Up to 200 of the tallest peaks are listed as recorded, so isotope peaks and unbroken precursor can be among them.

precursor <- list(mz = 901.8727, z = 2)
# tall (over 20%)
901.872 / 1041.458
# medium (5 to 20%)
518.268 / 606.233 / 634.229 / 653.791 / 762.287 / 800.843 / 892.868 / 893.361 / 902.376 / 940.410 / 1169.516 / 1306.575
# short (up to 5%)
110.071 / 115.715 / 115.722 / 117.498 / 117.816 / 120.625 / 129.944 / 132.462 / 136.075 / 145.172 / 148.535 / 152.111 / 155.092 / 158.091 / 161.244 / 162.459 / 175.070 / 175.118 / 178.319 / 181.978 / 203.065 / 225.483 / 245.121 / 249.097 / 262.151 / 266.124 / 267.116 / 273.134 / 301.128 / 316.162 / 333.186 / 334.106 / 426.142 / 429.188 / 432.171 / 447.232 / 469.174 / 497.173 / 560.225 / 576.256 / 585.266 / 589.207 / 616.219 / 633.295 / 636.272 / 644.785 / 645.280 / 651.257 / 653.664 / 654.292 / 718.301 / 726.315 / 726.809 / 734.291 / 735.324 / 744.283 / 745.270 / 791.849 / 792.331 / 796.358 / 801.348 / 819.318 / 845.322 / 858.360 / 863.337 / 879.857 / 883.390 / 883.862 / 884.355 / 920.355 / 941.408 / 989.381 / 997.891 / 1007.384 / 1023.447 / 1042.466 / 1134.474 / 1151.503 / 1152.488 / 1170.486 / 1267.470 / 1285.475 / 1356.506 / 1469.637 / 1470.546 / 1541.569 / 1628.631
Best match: SDMYHQTGSYDANASR (0.99)
Mods: none
Elemental formula: C73H107N23O29S
Monoisotopic mass: 1801.7326 Da
Precursor error: -1.0 ppm
Share of listed intensity explained: 91%
Backbone bonds with an ion: 15 of 15
Measured neutral mass: 1801.731 Da
Peptide ends: one end was not made by the enzyme
Order taken from the database: none
Interpreted peaks:
175.118 → y1 +R
262.151 → y2 +S
333.186 → y3 +A
447.232 → y4 +N
518.268 → y5 +A
633.295 → y6 +D
796.358 → y7 +Y
883.390 → y8 +S
940.410 → y9 +G
1041.458 → y10 +T
1169.516 → y11 +Q
585.266 → y11^2+
1306.575 → y12 +H
653.791 → y12^2+
1469.637 → y13 +Y
735.324 → y13^2+
800.843 → y14^2+ +M
858.360 → y15^2+ +D
203.065 → b2 +SD
334.106 → b3 +M
497.173 → b4 +Y
634.229 → b5 +H
762.287 → b6 +Q
863.337 → b7 +T
920.355 → b8 +G
1007.384 → b9 +S
1285.475 → b11 +YD
1356.506 → b12 +A
1470.546 → b13 +N
1628.631 → b15 +AS
158.091 → y1-NH3
245.121 → y2-NH3
316.162 → y3-NH3
1023.447 → y10-H2O
1151.503 → y11-H2O
1152.488 → y11-NH3
576.256 → y11-H2O^2+
644.785 → y12-H2O^2+
726.315 → y13-H2O^2+
726.809 → y13-NH3^2+
792.331 → y14-NH3^2+
616.219 → b5-H2O
744.283 → b6-H2O
845.322 → b7-H2O
989.381 → b9-H2O
1267.470 → b11-H2O
175.070 → a2
469.174 → a4
606.233 → a5
734.291 → a6
892.868 → prec-H2O^2+
901.872 → prec^2+
266.124 → int(HQ)
273.134 → int(YH-CO)
301.128 → int(YH)
429.188 → int(YHQ)
432.171 → int(MYH)
560.225 → int(MYHQ)
110.071 → imm(H)
136.075 → imm(Y)
654.292 → y12^2+ isotope
801.348 → y14^2+ isotope
902.376 → prec^2+ isotope
941.408 → y9 isotope
1042.466 → y10 isotope

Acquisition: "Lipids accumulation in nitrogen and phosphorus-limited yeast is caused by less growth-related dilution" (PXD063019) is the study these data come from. Organisms in this study: Yarrowia lipolytica and Rhodotorula toruloides. Sample details: strain: IFO0880; material: cells; method: label-free data-dependent acquisition, Orbitrap Fusion Lumos. The proteins underwent trypsin digestion. Note that fragmentation was by HCD.